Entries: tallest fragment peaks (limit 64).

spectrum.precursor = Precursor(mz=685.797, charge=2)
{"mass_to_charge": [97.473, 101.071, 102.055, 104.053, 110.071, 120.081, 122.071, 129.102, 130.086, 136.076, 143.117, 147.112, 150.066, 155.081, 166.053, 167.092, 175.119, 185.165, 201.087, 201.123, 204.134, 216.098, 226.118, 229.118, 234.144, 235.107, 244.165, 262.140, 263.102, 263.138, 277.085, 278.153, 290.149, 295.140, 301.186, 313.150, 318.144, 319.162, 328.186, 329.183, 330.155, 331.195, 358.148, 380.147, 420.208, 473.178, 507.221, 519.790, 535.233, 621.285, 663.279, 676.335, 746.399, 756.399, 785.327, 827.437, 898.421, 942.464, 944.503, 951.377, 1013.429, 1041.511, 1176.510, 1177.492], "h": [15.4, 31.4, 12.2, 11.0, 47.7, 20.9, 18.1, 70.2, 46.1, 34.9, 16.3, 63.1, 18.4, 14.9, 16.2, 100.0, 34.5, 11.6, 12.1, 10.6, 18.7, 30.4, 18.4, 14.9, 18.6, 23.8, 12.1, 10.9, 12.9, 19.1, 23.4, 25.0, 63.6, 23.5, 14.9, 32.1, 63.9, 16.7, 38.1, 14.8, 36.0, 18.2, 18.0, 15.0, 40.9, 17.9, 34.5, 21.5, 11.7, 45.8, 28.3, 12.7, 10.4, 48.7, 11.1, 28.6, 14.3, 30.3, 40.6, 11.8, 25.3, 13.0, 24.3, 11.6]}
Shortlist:
1. [Carbamidomethyl]-HYDLSYDTGDK: 60%
2. H[Carbamidomethyl]YDLSYDTGDK: 30%
These differ only in where the modification sits.
From protein: Glutamate decarboxylase 2 (Gad2, P48320)
Measured neutral mass: 1369.579 Da
Peaks accounted for, taking the likeliest candidate:
147.112	y1
262.140	y2
319.162	y3
420.208	y4
535.233	y5
785.327	y7
898.421	y8
1013.429	y9
507.221	y9 2+
1176.510	y10
358.148	b2
473.178	b3
951.377	b7
129.102	y1-H2O
130.086	y1-NH3
167.092	a1
330.155	a2
380.147	int(YDT)
110.071	immonium H
136.076	immonium Y

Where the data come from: The sample was prepared from Mus musculus. Conditions of this sample: genotype: wild type. For digestion, trypsin was used. Measured on Q Exactive Plus (HCD).